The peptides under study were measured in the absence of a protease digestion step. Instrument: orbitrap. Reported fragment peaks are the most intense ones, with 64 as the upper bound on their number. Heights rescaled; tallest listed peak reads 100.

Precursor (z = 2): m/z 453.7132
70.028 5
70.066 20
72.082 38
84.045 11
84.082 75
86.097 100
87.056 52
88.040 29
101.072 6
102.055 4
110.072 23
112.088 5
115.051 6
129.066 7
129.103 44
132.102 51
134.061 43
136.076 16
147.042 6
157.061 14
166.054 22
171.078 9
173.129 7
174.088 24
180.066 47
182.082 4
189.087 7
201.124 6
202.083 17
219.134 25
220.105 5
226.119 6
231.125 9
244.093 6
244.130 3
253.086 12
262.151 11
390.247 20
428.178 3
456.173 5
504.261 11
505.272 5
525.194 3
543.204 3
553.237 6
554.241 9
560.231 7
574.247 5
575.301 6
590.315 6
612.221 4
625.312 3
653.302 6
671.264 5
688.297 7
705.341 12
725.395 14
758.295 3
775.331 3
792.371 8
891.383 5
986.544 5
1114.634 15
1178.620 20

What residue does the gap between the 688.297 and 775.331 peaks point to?
For a gap of 87.034, the match is serine (S), with residue mass 87.032.

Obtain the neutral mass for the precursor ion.
That works out to 905.412 Da: (m/z − 1.00728) × 2.

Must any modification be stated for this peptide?
None.

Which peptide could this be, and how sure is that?
NSDKDQSL
Chance of being right: 99%
Could also be: none

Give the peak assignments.
imm Q-17 84.045
imm K-17 84.082
imm L/I 86.097
a1 87.056
imm D 88.040
imm Q 101.072
y1 132.102
a2 174.088
y2-18 201.124
b2 202.083
y2 219.134
b4-17 428.178
b5-17 543.204
b5 560.231
y5 590.315
b6-17 671.264
b6 688.297
y6 705.341
b7-17 758.295
b7 775.331
y7 792.371